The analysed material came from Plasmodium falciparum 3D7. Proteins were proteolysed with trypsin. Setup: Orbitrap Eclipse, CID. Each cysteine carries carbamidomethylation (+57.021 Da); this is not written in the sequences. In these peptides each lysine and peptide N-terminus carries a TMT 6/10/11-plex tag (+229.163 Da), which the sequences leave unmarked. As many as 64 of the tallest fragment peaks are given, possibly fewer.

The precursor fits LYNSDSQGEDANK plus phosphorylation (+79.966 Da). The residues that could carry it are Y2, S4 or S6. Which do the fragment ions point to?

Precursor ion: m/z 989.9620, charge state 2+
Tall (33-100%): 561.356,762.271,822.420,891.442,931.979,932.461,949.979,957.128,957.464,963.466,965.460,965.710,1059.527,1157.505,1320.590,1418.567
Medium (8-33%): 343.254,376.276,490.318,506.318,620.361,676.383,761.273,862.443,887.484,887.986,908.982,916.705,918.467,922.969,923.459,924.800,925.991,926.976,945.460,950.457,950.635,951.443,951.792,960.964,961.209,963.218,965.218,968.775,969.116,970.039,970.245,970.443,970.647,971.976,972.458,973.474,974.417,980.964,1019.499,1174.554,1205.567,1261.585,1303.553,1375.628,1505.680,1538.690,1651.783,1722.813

The evidence from b5 at 822.420 and y8 at 1157.505 fits S6 and not S4. b2 at 506.318, b5 at 822.420 and y8 at 1157.505 will fit S6 but will not fit Y2. The modification is assigned to S6: LYNSDS(+79.97)QGEDANK.

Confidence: 0.99
Annotated peaks: {"b1": 343.254, "y1": 376.276, "y2": 490.318, "b2": 506.318, "y3": 561.356, "b3": 620.361, "y4": 676.383, "b5": 822.420, "y6": 862.443, "b6-H3PO4": 891.442, "y7-NH3": 973.474, "parent-H2O 2+": 980.964, "b7-H3PO4": 1019.499, "y8-H3PO4": 1059.527, "y8": 1157.505, "y9-H3PO4": 1174.554, "b9-H3PO4": 1205.567, "y10-H3PO4": 1261.585, "b9": 1303.553, "b10-H3PO4": 1320.590, "y11-H3PO4": 1375.628, "b10": 1418.567, "b12-H3PO4": 1505.680, "y12-H3PO4": 1538.690}